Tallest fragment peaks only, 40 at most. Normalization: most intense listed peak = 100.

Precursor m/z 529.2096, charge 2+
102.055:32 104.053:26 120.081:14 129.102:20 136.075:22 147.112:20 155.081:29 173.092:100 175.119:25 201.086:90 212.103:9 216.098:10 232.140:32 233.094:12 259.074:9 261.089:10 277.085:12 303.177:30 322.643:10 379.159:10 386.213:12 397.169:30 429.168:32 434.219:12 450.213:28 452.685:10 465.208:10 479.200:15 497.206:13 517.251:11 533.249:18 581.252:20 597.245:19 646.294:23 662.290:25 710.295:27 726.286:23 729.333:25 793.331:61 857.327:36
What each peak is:
102.055: E immonium
104.053: M immonium
173.092: a2
175.119: y1
201.086: b2
232.140: y2
233.094: internal EM-CO
259.074: internal EM[+15.9949]-H2O
261.089: internal EM
277.085: internal EM[+15.9949]
303.177: y3
386.213: y4-CH4SO
397.169: y7-CH4SO++
429.168: y7++
450.213: y4
497.206: precursor-CH4SO++
517.251: y5-CH4SO
581.252: y5
646.294: y6-CH4SO
710.295: y6
793.331: y7-CH4SO
857.327: y7
First choice: AEM[+15.9949]EMM[+15.9949]AGR (40%); AEM[+15.9949]EM[+15.9949]MAGR (35%); AEMEM[+15.9949]M[+15.9949]AGR (20%)
The site of the modification is ambiguous.
Neutral mass: 1056.405 Da

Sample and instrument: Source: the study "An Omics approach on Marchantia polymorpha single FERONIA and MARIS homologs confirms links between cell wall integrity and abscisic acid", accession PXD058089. This sample is of Marchantia polymorpha origin. Experimental condition: run type: fraction series; material: thallus with rhizoids; pooled conditions: Tak-1, Tak-2, Mpfer-1, Mpmri-1; extract: strong cation exchange fractionation; fraction: SCX fraction 5. Proteolysis was carried out with trypsin. Instrument: Q Exactive Plus (fragmentation by HCD).